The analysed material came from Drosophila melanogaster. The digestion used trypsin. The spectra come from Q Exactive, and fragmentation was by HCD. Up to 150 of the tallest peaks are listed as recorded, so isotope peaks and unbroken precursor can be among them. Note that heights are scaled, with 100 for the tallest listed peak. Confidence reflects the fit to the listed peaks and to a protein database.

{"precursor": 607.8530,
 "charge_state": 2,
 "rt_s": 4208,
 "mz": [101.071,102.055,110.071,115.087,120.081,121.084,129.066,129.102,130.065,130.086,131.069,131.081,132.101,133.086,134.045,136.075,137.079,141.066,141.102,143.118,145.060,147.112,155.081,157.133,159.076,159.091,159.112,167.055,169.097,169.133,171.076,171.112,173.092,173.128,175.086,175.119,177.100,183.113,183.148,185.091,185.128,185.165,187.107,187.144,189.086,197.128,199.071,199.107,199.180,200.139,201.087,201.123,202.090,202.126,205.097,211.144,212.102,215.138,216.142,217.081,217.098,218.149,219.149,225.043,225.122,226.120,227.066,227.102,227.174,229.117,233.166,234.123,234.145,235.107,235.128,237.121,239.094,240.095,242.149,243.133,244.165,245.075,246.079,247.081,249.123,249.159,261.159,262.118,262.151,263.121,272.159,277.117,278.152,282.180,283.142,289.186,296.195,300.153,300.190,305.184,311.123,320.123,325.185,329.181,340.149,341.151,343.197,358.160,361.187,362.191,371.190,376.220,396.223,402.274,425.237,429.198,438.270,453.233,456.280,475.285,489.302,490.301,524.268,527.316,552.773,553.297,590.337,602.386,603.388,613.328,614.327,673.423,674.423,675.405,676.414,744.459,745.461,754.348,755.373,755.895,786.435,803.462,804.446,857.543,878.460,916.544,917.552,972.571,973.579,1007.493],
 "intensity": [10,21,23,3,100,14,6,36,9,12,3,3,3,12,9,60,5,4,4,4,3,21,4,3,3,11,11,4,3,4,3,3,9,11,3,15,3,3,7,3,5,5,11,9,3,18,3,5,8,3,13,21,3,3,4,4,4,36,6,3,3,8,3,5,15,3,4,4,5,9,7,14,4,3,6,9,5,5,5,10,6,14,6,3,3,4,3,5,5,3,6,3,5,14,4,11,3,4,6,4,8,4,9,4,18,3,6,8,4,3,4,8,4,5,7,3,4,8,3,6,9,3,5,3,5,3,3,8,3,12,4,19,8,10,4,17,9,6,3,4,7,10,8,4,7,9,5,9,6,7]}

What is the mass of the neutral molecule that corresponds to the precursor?
Evaluating 2 × (m/z − 1.00728) gives 1213.691 Da.

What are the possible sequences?
- ELDLAALSLAAK (99%)

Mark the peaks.
  147.112 y1+
  218.149 y2+
  289.186 y3+
  402.274 y4+
  489.302 y5+
  602.386 y6+
  673.423 y7+
  744.459 y8+
  857.543 y9+
  972.571 y10+
  243.133 b2+
  358.160 b3+
  129.102 y1-H2O+
  130.086 y1-NH3+
  200.139 y2-H2O+
  201.123 y2-NH3+
  272.159 y3-NH3+
  225.122 b2-H2O+
  340.149 b3-H2O+
  453.233 b4-H2O+
  524.268 b5-H2O+
  102.055 a1+
  215.138 a2+
  300.153 int DLA
  343.197 int AALS
  371.190 int DLAA
  202.126 y2-NH3+ isotope
  216.142 a2+ isotope
  341.151 b3-H2O+ isotope
  490.301 y5+ isotope
  603.388 y6+ isotope
  674.423 y7+ isotope
  745.461 y8+ isotope
  973.579 y10+ isotope

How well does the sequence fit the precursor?
That is an error of -0.3 ppm, since the calculated m/z is 607.8532.

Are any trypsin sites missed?
Zero missed sites.

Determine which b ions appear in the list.
b2 and b3.

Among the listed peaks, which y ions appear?
y1, y2, y3, y4, y5, y6, y7, y8, y9 and y10.